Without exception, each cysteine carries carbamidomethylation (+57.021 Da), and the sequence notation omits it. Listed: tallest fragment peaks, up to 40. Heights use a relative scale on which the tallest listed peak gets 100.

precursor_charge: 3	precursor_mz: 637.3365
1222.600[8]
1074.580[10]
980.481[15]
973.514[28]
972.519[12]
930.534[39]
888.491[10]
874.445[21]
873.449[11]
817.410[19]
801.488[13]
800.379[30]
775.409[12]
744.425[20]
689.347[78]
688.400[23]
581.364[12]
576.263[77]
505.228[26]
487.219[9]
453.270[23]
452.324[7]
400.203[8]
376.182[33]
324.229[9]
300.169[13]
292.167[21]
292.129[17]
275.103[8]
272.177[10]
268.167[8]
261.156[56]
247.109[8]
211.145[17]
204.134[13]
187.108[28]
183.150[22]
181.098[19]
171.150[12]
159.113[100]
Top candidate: SVYKPILEYQLAEDGGK 99%
Modified residues: none; Monoisotopic mass: 1908.9833 Da; Bonds covered: 11 of 16; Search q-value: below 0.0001; Source protein: Apolipophorin protein (I, G1UIS8); Position in protein: 1097-1113; Observed mass: 1908.988 Da; Order not shown by the fragments: S1-V2, Y3-I6, G16-K17
Fragment annotation: 159.113 = a2+ | 183.150 = int. PI-CO | 187.108 = b2+ | 204.134 = y2+ | 211.145 = int. PI | 261.156 = y3+ | 292.129 = int. YQ | 292.167 = int. YK | 324.229 = int. PIL | 376.182 = y4+ | 400.203 = y8-H2O++ | 452.324 = int. KPIL | 453.270 = int. PILE | 487.219 = y5-H2O+ | 505.228 = y5+ | 576.263 = y6+ | 688.400 = b6+ | 689.347 = y7+ | 800.379 = y8-NH3+ | 801.488 = b7+ | 817.410 = y8+ | 873.449 = b16-H2O++ | 930.534 = b8+ | 980.481 = y9+ | 1222.600 = y11+

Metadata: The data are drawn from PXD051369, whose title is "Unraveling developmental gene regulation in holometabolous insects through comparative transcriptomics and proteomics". Sample source (organism): Bombyx mori. Sample conditions: material: whole animal; time: pupa, day 3 post-pupation; stage: pupa. The protease here was trypsin. Instrument: Orbitrap Exploris 480, HCD.